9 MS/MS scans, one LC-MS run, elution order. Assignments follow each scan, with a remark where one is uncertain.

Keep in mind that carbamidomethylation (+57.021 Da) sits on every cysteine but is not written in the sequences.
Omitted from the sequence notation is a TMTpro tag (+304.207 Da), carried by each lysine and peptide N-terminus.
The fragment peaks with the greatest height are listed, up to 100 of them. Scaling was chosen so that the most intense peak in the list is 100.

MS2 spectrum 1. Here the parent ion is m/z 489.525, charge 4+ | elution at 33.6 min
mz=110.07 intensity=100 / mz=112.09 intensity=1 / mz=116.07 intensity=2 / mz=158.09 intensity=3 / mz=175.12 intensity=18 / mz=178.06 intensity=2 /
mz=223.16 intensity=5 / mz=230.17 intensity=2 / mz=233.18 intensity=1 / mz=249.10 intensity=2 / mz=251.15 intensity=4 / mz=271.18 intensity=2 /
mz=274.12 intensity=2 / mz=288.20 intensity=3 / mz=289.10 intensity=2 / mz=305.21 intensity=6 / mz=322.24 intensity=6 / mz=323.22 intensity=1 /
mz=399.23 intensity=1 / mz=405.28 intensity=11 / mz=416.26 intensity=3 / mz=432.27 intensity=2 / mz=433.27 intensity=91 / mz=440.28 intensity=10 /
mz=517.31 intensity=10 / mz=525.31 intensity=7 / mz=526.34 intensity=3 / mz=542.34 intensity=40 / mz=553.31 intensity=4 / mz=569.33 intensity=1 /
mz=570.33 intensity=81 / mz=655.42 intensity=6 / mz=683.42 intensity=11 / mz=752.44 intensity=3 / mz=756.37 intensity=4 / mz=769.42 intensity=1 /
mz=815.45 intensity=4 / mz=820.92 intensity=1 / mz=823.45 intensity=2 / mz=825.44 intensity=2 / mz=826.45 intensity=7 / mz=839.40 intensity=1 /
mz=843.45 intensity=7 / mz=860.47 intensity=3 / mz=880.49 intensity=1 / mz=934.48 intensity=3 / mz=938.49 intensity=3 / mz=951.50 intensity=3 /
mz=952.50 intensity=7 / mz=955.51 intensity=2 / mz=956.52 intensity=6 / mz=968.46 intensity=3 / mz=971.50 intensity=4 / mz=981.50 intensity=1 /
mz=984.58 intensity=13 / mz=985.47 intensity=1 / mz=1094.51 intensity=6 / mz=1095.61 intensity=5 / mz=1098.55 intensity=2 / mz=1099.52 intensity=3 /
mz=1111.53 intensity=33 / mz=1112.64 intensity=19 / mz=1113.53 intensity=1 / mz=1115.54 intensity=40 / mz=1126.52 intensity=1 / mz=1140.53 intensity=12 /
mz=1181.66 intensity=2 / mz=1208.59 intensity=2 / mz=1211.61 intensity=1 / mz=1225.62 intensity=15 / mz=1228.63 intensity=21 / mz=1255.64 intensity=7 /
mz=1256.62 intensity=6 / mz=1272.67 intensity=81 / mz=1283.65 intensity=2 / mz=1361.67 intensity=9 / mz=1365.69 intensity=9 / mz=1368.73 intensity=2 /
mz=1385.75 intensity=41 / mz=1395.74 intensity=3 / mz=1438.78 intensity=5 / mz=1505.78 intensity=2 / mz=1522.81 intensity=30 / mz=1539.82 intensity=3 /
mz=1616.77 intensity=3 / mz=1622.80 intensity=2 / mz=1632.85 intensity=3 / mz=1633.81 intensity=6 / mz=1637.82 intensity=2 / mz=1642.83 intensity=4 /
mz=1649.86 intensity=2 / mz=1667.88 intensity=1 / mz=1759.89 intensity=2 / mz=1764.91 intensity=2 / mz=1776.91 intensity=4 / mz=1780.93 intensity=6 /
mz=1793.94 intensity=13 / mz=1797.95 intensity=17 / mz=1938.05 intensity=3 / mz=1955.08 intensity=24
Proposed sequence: not identified

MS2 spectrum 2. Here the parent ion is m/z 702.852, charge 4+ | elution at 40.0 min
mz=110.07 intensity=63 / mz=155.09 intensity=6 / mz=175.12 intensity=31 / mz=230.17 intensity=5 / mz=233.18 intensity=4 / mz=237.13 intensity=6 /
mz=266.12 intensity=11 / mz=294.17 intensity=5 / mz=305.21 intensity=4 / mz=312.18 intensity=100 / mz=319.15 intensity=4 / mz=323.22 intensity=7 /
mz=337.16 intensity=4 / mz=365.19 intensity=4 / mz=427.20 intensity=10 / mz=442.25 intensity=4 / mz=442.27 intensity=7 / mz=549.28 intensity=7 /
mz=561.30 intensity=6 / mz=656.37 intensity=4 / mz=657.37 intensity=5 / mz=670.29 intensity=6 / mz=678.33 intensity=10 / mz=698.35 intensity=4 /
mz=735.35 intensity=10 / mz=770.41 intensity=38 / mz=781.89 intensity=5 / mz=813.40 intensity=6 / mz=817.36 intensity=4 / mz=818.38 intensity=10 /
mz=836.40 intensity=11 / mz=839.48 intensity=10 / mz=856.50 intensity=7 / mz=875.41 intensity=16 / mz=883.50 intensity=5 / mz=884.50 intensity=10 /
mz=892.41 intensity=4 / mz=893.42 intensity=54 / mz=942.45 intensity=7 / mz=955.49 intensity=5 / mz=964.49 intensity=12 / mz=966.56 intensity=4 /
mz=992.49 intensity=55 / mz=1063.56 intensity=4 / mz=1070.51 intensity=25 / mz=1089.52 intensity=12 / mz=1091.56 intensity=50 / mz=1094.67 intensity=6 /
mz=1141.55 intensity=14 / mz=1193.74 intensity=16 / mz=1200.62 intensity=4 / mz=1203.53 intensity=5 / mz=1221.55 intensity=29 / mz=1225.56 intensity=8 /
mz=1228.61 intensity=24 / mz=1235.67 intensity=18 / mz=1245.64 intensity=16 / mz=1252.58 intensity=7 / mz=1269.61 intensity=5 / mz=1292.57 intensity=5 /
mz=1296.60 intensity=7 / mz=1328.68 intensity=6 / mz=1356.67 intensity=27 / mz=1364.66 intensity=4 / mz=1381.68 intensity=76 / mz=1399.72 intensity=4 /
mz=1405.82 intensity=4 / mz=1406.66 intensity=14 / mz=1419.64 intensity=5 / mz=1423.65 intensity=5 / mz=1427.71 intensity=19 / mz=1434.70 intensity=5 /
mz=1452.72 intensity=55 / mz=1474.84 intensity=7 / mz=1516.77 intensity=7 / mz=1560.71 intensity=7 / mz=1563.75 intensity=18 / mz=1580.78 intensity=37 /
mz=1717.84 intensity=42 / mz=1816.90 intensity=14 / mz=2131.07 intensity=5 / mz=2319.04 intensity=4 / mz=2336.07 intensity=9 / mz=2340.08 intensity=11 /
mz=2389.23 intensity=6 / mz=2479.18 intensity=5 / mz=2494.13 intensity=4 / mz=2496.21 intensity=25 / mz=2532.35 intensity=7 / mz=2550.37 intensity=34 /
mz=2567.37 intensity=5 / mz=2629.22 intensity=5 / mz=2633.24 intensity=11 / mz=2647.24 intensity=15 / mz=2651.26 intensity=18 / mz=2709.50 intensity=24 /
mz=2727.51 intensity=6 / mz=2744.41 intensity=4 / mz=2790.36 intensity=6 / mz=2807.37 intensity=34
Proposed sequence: unknown

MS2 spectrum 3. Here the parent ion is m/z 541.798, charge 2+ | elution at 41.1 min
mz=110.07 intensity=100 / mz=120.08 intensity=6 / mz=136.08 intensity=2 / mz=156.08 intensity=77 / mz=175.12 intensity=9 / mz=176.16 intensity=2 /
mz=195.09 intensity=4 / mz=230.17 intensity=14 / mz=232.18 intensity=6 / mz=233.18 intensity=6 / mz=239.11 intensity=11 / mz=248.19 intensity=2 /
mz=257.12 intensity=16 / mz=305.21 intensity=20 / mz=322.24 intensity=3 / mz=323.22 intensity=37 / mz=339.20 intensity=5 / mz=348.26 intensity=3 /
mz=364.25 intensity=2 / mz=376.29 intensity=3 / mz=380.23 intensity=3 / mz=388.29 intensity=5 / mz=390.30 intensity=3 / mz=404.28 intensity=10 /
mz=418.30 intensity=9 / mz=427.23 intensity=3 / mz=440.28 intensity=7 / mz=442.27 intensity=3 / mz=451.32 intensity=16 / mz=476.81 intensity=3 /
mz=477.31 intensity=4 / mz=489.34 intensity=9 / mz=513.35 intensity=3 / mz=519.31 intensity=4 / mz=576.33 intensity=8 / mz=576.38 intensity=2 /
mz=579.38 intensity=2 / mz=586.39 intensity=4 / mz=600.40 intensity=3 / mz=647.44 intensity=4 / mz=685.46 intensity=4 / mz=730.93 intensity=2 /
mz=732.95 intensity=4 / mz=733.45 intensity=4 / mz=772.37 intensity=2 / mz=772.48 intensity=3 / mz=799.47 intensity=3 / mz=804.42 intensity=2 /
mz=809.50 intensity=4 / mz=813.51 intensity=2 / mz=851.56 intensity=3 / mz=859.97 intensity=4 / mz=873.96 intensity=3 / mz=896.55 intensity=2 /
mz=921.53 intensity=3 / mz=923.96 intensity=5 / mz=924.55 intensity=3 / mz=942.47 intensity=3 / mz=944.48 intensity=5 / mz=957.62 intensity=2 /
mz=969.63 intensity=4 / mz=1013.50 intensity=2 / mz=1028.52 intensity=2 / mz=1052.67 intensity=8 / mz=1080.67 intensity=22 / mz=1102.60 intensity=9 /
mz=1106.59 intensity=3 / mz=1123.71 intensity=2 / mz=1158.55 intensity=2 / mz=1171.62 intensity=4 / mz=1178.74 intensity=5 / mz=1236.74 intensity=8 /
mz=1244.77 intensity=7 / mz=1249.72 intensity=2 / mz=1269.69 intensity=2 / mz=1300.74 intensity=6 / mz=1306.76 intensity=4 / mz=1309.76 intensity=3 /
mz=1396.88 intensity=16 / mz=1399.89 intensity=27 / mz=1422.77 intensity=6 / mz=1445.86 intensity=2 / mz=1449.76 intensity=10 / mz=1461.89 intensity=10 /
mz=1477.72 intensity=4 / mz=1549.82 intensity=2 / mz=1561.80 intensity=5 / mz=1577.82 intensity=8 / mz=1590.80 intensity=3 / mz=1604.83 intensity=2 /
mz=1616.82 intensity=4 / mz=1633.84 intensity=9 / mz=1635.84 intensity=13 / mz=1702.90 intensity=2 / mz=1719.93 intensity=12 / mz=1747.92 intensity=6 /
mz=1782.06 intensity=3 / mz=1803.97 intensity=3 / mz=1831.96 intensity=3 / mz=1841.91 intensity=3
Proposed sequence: no reliable match

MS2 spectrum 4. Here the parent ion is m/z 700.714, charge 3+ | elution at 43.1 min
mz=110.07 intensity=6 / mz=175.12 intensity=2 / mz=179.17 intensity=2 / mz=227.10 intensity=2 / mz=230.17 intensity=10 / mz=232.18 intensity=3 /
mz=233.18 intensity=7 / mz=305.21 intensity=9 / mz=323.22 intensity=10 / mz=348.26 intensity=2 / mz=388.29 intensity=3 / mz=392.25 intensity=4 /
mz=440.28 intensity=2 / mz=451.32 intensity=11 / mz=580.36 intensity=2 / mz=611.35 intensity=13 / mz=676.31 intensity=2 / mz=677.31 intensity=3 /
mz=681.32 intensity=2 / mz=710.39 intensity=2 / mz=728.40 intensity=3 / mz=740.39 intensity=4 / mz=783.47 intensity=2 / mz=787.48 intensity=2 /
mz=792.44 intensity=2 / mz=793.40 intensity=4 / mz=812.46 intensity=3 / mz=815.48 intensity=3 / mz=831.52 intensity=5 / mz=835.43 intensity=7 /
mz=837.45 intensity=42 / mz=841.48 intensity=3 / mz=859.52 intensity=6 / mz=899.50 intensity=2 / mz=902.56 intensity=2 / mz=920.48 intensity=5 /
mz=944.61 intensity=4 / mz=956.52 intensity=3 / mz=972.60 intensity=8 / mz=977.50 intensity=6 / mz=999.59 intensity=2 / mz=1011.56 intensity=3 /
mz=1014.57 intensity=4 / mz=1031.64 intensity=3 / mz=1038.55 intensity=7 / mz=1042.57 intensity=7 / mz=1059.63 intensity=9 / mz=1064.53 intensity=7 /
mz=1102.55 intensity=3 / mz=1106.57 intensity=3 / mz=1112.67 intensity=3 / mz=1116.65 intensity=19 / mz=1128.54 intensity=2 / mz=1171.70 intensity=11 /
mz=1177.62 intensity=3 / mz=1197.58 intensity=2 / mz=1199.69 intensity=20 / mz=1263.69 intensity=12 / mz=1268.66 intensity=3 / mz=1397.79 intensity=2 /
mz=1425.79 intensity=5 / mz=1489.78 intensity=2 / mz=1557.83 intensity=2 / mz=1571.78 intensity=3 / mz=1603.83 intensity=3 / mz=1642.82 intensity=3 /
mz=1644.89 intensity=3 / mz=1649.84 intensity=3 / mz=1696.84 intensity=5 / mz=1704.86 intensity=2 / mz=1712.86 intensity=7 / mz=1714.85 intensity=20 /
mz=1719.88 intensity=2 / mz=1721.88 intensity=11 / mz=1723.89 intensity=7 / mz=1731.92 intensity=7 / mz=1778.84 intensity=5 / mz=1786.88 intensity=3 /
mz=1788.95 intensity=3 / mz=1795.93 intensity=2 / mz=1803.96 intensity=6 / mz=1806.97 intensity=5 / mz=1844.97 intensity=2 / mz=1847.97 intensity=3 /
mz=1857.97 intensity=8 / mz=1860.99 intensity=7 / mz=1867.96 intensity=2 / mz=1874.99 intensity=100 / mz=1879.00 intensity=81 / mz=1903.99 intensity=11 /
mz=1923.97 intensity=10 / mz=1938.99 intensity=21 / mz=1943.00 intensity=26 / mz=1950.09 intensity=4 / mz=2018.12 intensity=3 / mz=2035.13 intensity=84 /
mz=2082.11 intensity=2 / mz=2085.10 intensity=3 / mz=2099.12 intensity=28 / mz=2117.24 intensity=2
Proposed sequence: unidentified

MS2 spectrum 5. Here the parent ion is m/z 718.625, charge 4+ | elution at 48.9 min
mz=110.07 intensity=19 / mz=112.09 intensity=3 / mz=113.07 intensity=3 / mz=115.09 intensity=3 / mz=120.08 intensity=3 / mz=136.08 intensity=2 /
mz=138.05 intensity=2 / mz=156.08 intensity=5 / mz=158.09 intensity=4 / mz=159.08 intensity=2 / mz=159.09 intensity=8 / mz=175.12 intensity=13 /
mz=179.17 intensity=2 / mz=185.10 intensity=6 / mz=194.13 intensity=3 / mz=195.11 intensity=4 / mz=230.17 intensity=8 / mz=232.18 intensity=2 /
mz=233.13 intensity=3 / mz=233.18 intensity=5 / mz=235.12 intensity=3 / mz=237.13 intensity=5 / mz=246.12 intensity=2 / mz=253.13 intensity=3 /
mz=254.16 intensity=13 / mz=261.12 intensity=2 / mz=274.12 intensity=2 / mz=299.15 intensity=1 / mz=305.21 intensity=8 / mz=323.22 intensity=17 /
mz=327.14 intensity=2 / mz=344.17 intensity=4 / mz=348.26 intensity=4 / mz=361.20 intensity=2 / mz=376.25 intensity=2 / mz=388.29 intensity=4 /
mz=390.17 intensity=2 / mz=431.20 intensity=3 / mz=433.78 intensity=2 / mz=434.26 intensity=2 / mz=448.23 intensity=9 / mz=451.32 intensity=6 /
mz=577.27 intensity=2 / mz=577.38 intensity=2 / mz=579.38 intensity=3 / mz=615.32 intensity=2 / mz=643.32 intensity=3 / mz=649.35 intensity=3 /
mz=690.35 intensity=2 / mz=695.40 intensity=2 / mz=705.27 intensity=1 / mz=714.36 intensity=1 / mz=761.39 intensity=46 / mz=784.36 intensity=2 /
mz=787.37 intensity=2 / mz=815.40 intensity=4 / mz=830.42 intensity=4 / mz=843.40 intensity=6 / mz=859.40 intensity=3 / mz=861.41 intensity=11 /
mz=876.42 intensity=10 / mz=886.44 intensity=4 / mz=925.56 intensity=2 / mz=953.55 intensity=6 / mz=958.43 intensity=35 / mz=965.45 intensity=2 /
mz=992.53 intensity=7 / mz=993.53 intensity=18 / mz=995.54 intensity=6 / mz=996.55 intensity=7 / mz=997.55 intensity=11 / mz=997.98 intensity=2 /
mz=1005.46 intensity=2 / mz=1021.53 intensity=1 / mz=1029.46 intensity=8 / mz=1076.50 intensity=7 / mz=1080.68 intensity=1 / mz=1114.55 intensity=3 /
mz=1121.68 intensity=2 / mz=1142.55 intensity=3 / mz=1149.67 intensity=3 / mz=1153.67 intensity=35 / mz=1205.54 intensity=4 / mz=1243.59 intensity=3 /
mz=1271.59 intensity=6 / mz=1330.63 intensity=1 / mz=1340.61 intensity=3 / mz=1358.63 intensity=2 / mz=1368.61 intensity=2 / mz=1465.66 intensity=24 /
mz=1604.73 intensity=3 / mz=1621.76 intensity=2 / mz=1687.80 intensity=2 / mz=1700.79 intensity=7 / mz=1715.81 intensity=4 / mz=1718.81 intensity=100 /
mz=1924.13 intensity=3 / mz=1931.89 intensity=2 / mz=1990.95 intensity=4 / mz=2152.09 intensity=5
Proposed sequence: unassigned

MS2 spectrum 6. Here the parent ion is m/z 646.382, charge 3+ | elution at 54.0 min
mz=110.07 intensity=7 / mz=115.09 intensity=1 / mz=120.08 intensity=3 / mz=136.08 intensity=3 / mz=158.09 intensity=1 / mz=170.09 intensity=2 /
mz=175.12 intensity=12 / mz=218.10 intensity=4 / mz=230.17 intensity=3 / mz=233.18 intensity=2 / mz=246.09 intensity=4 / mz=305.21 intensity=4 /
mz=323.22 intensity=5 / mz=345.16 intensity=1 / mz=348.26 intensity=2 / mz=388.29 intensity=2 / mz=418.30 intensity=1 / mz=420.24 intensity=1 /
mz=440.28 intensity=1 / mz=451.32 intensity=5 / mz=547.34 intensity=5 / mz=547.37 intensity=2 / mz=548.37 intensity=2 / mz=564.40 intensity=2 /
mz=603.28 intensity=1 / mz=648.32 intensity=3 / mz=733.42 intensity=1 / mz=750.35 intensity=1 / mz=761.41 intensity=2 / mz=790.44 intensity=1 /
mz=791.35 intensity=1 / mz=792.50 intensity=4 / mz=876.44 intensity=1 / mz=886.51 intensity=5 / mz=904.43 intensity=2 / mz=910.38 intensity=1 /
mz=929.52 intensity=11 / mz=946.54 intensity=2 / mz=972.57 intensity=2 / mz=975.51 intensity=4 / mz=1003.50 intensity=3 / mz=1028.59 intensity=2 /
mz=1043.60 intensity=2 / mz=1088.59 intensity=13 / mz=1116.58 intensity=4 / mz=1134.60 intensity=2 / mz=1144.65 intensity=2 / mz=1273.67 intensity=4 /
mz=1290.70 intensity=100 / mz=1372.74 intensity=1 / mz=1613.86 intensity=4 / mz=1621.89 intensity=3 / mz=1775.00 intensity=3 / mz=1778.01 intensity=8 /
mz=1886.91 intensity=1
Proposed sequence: unidentified

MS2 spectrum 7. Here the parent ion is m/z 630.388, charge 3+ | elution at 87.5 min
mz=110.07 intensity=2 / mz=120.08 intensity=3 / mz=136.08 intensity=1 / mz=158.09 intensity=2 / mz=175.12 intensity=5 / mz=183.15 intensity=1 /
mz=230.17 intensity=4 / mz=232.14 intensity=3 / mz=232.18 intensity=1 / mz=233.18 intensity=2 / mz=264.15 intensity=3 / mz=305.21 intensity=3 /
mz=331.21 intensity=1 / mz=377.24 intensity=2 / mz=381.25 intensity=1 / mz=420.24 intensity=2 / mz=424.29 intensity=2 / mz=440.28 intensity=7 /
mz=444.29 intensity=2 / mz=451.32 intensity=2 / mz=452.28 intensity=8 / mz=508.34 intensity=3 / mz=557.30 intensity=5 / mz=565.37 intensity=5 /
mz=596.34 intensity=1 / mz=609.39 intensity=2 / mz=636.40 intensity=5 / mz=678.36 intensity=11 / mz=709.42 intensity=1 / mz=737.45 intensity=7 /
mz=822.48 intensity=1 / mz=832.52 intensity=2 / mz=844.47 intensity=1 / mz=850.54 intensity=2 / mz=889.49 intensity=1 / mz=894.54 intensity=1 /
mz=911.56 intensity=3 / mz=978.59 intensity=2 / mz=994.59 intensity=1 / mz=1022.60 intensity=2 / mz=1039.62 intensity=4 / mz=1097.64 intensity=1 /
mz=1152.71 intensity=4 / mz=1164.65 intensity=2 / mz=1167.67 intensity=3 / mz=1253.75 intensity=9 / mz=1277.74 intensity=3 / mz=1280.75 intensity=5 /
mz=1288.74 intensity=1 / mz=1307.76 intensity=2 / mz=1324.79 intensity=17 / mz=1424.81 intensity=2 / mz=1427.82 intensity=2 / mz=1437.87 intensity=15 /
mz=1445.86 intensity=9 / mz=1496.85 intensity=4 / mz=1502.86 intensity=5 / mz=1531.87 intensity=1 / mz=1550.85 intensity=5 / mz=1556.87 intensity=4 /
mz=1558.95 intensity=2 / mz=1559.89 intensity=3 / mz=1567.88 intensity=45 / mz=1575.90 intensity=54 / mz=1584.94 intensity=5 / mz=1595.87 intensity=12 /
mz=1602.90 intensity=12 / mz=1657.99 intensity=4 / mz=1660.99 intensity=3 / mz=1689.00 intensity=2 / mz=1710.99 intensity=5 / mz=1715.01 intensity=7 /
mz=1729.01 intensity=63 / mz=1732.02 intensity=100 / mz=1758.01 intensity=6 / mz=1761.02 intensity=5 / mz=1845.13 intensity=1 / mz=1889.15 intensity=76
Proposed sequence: FLLFGLTGEKR
How sure: 0.40
Alternative assignments: other 0.60
Peaks accounted for: precursor 1889.15; y9 1324.79; y10 1437.87; b1 452.28; y1 175.12; b2 565.37; immonium F 120.08; cleaved tag 305.21; a1 424.29; y9-NH3 1307.76; y1-NH3 158.09; y5 894.54

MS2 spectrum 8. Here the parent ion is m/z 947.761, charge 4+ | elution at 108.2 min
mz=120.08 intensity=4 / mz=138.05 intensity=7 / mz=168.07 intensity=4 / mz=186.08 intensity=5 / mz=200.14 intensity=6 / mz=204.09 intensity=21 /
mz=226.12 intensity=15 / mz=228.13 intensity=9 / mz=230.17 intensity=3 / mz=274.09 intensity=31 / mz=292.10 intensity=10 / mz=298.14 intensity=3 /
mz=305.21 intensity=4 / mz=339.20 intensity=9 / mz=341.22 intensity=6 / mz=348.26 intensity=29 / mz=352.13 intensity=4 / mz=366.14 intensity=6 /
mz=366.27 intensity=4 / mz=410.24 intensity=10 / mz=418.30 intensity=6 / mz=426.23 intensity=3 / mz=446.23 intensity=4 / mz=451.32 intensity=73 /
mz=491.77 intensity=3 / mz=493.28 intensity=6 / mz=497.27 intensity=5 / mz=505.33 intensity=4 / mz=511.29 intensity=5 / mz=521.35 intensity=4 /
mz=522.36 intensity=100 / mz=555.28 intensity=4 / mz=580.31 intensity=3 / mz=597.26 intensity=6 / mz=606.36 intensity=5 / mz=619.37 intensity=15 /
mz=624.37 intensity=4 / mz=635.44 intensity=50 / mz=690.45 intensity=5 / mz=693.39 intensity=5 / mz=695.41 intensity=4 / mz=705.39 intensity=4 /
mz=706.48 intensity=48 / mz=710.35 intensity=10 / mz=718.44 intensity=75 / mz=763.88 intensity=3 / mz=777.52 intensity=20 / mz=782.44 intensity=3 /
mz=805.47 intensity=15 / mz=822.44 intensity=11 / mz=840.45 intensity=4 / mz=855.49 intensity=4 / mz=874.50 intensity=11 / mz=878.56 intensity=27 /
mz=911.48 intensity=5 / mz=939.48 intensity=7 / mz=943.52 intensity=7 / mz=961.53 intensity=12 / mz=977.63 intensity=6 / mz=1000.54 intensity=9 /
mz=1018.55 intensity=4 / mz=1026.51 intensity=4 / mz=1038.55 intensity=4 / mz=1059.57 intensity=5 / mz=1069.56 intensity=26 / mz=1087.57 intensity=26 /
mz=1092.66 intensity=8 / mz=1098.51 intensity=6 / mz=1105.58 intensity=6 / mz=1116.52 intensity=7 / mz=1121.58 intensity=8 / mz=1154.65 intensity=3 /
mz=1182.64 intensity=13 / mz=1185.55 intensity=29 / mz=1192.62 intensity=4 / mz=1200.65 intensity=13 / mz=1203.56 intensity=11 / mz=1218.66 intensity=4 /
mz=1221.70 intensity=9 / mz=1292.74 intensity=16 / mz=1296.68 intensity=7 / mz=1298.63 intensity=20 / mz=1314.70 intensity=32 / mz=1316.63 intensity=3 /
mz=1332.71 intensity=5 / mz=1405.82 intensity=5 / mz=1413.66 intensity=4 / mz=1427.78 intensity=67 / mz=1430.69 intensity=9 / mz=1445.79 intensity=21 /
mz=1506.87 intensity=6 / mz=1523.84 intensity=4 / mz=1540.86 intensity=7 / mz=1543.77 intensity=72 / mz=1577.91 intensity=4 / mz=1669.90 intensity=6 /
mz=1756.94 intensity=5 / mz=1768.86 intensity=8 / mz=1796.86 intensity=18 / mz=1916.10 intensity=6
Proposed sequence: unknown

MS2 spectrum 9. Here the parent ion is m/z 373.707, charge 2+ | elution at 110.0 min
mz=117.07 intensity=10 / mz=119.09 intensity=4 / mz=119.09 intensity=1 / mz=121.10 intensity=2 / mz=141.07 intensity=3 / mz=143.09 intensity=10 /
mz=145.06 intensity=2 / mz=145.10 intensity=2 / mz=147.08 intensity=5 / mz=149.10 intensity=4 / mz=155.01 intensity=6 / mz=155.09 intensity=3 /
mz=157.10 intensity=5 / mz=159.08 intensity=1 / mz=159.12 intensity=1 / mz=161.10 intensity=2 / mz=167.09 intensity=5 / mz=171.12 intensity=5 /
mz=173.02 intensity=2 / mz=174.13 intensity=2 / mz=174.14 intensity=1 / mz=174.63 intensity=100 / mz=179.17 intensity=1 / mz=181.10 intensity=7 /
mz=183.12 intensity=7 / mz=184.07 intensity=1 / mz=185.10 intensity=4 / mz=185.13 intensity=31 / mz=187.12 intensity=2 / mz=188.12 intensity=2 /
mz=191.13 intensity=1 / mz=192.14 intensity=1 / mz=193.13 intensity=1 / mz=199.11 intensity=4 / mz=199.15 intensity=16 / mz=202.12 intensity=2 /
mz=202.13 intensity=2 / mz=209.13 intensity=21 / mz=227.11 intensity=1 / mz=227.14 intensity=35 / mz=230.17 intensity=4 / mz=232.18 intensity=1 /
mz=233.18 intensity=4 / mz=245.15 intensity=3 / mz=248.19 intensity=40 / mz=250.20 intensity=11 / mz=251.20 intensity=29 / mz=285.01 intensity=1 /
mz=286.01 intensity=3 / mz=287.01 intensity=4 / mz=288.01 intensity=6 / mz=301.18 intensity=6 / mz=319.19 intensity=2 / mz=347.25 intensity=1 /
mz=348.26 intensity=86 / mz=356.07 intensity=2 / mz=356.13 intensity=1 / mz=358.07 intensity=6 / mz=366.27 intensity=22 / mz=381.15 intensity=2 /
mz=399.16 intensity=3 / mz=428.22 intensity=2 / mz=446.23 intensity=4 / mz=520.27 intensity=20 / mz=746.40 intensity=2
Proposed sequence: unknown

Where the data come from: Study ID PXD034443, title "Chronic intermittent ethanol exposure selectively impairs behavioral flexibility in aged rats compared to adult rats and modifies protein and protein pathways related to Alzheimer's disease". The biological source of the sample is Rattus norvegicus. For digestion, trypsin was used. Tandem mass spectra were obtained on Q Exactive HF.